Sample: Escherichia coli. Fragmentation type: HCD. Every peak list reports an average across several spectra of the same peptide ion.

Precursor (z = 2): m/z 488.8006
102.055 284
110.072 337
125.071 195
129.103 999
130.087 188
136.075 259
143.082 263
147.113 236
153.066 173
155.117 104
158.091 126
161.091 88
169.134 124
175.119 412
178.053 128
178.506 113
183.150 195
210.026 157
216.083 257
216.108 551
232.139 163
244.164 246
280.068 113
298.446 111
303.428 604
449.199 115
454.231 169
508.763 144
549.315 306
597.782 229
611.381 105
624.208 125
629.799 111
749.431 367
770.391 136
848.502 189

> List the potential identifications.
KVTVPAHPK (confidence 99%)

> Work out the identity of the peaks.
110.072 (imm H), 129.103 (y1-H2O), 130.087 (y1-NH3), 147.113 (y1), 244.164 (y2), 549.315 (y5), 749.431 (y7), 848.502 (y8)

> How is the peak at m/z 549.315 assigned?
Assignment for m/z 549.315: y5, i.e. the last 5 residues (PAHPK), charge 1+.

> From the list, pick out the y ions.
y1, y2, y5, y7 and y8.